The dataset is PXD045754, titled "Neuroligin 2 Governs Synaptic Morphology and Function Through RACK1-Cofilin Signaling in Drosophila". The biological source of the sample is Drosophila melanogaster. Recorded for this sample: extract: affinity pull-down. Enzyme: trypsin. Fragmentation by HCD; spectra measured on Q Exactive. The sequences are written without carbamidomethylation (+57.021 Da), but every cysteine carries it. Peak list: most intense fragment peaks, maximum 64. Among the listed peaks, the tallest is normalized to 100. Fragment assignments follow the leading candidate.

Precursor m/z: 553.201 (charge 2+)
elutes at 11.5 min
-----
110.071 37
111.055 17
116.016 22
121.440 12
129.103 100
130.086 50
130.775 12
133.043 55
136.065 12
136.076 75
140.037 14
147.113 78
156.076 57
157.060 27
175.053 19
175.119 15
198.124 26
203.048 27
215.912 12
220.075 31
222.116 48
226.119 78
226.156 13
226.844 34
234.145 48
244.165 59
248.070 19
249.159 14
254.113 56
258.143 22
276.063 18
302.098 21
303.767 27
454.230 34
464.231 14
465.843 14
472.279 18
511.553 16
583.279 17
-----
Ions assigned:
147.113 → y1 +K
234.145 → y2 +S
454.230 → y4 +GY
583.279 → y5 +E
248.070 → b2 +CS
129.103 → y1-H2O
130.086 → y1-NH3
133.043 → a1
220.075 → a2
302.098 → int DEG
136.076 → immonium Y
Best candidate: CSCDEGYSK (99%)
Modified residues: only the fixed ones
Formula: C42H64N12O19S2
Matched intensity: 42%
Bonds covered: 5 of 8
Precursor neutral mass: 1104.387 Da